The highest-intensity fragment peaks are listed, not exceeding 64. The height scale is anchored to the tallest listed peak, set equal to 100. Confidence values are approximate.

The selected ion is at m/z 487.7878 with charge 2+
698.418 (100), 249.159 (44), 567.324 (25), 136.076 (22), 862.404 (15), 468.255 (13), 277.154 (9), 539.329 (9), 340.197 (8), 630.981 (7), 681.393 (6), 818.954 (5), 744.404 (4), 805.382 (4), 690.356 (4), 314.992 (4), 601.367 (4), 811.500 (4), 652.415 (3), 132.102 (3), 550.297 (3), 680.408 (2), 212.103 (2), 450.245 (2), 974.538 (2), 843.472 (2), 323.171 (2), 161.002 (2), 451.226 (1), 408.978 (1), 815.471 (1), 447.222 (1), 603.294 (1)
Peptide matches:
1. YLPNKQVL [95%]
Modified residues: none; Molecular formula: C46H75N11O12; Monoisotopic mass: 973.5597 Da; Intensity explained: 79%; Bonds covered: 5 of 7
Annotated peaks:
- 132.102: y1
- 601.367: y5
- 698.418: y6
- 811.500: y7
- 277.154: b2
- 744.404: b6
- 843.472: b7
- 681.393: y6-17
- 249.159: a2
- 815.471: a7
- 212.103: PN internal
- 340.197: PNK internal
- 468.255: PNKQ internal
- 567.324: PNKQV internal
- 136.076: imm. Y

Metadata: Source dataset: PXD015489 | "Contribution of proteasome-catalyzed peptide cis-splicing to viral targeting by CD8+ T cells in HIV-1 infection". The sample analysed here came from Homo sapiens. Recorded for this sample: strain: C8166; material: T cell line cells; treatment: HIV-1 IIIB infection; extract: HLA class I-bound peptides (W6/32 immunoprecipitation). Measurement was carried out with no protease digestion. Instrument | Orbitrap Fusion Lumos.